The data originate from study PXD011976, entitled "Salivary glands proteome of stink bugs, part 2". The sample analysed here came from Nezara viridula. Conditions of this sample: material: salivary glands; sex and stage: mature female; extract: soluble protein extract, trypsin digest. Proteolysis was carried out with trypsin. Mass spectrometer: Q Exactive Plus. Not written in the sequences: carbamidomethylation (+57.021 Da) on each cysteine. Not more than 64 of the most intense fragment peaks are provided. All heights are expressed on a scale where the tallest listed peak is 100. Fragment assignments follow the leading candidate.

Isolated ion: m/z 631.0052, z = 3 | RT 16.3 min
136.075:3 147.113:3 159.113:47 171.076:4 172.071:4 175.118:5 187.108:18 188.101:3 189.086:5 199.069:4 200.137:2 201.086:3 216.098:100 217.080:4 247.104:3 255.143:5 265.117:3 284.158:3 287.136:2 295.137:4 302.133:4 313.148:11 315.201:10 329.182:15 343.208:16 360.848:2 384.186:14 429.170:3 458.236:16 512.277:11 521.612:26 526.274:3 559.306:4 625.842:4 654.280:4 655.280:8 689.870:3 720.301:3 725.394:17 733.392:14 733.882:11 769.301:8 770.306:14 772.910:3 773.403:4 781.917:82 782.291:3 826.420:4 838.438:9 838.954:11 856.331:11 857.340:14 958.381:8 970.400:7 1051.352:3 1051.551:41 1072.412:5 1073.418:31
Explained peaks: y(1) = 147.113 | y(3) = 315.201 | y(7) = 725.394 | y(10) = 1051.551 | y(10)(2+) = 526.274 | y(12)(2+) = 625.842 | y(13)(2+) = 689.870 | y(14)(2+) = 733.392 | y(15)(2+) = 781.917 | y(15)(3+) = 521.612 | y(16)(3+) = 559.306 | b(2) = 216.098 | b(3) = 329.182 | y(2)-H2O = 200.137 | y(15)-H2O(2+) = 772.910 | y(15)-NH3(2+) = 773.403 | b(2)-NH3 = 199.069 | a(2) = 188.101 | SQA internal = 287.136 | PSQ-H2O internal = 295.137 | PSQ internal = 313.148 | PSQA internal = 384.186
Call: TNLPSQAKPQTPAQNPAK
Chance of being right: 99%
Theoretical neutral mass: 1889.9959 Da
Precursor error: -1.1 ppm
Intensity explained: 54%
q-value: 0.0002
Organism: Nezara viridula
Measured neutral mass: 1889.994 Da
Stretches of unproven order: T1-N2, A7-K8, P9-T11, P12-N15, P16-A17